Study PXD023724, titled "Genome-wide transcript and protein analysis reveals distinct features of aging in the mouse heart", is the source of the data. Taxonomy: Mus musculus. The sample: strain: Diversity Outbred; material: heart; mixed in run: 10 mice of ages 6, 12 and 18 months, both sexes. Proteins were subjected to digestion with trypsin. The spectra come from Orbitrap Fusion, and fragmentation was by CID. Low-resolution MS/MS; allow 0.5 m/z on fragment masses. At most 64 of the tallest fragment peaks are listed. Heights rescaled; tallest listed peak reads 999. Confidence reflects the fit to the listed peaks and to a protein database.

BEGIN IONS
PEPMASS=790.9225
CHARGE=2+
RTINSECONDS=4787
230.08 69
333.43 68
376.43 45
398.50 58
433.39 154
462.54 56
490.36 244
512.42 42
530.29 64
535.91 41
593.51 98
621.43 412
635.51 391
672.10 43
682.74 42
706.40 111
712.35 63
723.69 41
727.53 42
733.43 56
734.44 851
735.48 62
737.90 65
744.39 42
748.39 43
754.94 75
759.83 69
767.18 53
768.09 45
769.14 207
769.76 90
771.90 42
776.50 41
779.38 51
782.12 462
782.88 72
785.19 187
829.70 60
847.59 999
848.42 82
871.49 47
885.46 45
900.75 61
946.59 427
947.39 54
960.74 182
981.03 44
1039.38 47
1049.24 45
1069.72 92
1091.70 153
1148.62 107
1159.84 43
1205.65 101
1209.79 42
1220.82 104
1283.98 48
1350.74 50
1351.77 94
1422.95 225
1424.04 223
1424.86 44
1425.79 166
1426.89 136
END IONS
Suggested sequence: [TMT6plex]-MEMLPDTTGK[TMT6plex] [firm]
Formula: C62[13C]8H119N13[15N]2O21S2
Theoretical neutral mass: 1579.8355 Da
Mass error: -3.2 ppm
Backbone bonds with an ion: 7 of 9
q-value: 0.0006
Protein: Synaptopodin-2 (Synpo2, Q91YE8)
Location: 474-483
Organism: Mus musculus
Residues the ladder does not order: P5-D6
Annotation:
376.43	y1
433.39	y2
635.51	y4
847.59	y6
960.74	y7
1091.70	y8
1220.82	y9
490.36	b2
621.43	b3
734.44	b4
946.59	b6
1148.62	b8
1205.65	b9
733.43	y5-NH3
829.70	y6-H2O
333.43	a1
593.51	a3
706.40	a4
782.12	parent-H2O(2+)
735.48	b4 isotope
848.42	y6 isotope
947.39	b6 isotope